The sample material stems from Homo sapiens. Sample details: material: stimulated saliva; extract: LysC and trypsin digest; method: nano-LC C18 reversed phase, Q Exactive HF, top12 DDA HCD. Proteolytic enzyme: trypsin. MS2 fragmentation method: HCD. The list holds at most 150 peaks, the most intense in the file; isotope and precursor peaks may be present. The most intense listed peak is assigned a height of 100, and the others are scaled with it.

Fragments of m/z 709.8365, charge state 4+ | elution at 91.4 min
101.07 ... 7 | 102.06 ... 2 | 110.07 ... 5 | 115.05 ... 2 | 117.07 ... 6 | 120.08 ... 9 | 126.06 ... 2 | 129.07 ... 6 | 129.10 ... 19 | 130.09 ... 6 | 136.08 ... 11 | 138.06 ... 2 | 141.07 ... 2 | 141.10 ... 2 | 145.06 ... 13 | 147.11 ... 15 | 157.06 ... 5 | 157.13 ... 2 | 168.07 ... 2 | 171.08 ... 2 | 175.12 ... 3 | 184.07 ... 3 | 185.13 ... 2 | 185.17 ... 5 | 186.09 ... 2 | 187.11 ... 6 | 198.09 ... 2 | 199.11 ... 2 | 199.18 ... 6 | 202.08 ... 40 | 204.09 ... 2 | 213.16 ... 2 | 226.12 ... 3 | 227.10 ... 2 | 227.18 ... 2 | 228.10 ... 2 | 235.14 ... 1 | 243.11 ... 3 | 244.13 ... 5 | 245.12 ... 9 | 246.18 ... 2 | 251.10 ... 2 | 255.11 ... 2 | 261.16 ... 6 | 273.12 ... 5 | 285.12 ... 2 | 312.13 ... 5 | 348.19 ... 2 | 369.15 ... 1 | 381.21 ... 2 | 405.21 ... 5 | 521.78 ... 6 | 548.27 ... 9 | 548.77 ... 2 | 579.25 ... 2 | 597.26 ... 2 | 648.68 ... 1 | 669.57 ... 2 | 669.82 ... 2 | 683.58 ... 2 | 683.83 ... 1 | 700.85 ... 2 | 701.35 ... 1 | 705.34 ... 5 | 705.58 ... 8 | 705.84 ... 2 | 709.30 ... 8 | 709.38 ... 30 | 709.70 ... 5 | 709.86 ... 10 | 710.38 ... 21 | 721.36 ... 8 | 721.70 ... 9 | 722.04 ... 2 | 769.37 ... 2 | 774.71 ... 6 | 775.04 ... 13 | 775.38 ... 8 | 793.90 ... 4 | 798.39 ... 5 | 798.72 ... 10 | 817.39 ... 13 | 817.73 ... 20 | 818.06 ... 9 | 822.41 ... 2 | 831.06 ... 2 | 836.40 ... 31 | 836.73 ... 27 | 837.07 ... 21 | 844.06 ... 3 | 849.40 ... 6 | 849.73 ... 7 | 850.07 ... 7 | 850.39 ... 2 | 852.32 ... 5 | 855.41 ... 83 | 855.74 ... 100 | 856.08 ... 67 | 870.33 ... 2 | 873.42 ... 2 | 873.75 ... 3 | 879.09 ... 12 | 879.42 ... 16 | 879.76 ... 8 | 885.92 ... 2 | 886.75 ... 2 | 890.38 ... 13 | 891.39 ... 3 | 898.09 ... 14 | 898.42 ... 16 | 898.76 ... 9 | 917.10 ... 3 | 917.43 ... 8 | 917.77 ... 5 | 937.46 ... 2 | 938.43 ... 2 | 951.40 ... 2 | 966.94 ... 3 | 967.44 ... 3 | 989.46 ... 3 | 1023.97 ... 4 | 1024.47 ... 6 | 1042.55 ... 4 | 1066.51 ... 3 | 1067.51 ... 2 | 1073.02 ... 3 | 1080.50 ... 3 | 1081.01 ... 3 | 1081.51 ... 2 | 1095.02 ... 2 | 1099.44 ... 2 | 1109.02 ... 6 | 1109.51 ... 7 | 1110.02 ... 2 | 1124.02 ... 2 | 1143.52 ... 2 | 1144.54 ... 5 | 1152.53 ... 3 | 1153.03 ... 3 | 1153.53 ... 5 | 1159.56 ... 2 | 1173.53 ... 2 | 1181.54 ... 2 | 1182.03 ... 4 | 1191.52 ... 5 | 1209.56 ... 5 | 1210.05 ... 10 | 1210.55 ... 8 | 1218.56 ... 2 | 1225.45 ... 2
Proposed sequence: SGGAGGGAC(+57.02)GFRSGAGSFGSRSLYNLGSNK [0.90]
Modified residues: carbamidomethylation on C9
Formula: C117H182N40O41S
Monoisotopic mass: 2835.3107 Da
Cleavages seen: 14 of 29
Protein: Keratin, type II cytoskeletal 2 oral (KRT76, Q01546)
Taxon: Homo sapiens
Residues the ladder does not order: G10-A15, G16-L26
Peak labels: internal-GA-CO = 101.07; internal-GG = 115.05; a2 = 117.07; immonium F = 120.08; internal-GA = 129.07; y1-H2O = 129.10; y1-NH3 = 130.09; immonium Y = 136.08; b2 = 145.06; y1 = 147.11; b3-H2O = 184.07; internal-GGA = 186.09; b3 = 202.08; internal-GGAG = 243.11; y2-NH3 = 244.13; a4 = 245.12; b4-H2O = 255.11; y2 = 261.16; b4 = 273.12; b5-H2O = 312.13; y3 = 348.19; b6-H2O = 369.15; y4 = 405.21; precursor-H2O++++ = 705.34; precursor-NH3++++ = 705.58; precursor-NH3++++ isotope = 705.84; y21+++ = 721.36; y21+++ isotope = 721.70; y21+++ 2nd isotope = 722.04; y22+++ = 774.71; y22+++ isotope = 775.04; y22+++ 2nd isotope = 775.38; y15++ = 793.90; y23+++ = 798.39; y23+++ isotope = 798.72; y24+++ = 817.39; y24+++ isotope = 817.73; y24+++ 2nd isotope = 818.06; y25+++ = 836.40; y25+++ isotope = 836.73; y25+++ 2nd isotope = 837.07; y26+++ = 855.41; y26+++ isotope = 855.74; y26+++ 2nd isotope = 856.08; y27+++ = 879.09; y27+++ isotope = 879.42; y27+++ 2nd isotope = 879.76; y28+++ = 898.09; y28+++ isotope = 898.42; y28+++ 2nd isotope = 898.76; y29+++ = 917.10; y21-NH3++ = 1073.02